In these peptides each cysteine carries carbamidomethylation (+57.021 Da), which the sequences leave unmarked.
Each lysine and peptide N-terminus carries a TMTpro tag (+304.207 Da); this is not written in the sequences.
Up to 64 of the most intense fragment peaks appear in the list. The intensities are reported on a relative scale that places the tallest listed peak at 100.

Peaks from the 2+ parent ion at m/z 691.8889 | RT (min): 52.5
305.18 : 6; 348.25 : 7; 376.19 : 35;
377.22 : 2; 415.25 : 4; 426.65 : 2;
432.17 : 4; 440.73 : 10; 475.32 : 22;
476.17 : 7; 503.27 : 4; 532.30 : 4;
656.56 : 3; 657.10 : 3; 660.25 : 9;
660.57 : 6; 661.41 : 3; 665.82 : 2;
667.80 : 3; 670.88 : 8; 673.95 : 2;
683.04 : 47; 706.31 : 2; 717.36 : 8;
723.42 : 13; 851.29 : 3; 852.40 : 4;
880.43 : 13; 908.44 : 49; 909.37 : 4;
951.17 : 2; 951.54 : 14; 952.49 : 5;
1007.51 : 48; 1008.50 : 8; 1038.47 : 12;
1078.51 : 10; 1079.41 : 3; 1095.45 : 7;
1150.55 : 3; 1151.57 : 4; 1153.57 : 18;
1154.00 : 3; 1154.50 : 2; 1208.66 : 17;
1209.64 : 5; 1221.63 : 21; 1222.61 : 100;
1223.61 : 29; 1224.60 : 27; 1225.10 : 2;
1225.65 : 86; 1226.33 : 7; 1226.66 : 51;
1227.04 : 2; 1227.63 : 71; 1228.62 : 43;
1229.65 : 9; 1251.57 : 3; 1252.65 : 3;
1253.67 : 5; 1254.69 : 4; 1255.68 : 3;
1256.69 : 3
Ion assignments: 348.25 (a1); 376.19 (b1); 377.22 (b1 iso1); 415.25 (y4-NH3); 432.17 (y4); 475.32 (b2); 476.17 (b2 iso1); 503.27 (y5); 532.30 (b3); 660.25 (b4); 683.04 (precursor-H2O++); 706.31 (y7-NH3); 717.36 (b5); 723.42 (y7); 880.43 (b6); 908.44 (y9); 909.37 (y9 iso1); 951.54 (b7); 952.49 (b7 iso1); 1007.51 (y10); 1008.50 (y10 iso1); 1038.47 (b8); 1078.51 (b9-NH3); 1079.41 (b9-NH3 iso1); 1095.45 (b9); 1208.66 (b10); 1209.64 (b10 iso1)
Proposed peptide: AVGQGYASGLR, firm
Monoisotopic mass: 1381.7639 Da
Mass error: -0.4 ppm
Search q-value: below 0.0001
Precursor neutral mass: 1381.763 Da

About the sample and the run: Sample organism: Streptomyces formicae. Sample details: material: whole-cell biomass; medium: SFM agar; time: 5 days growth. The proteins underwent trypsin digestion. The measurements used Orbitrap Eclipse as the mass spectrometer and CID for fragmentation. Fragment masses are of low resolution, good to about 0.5 m/z.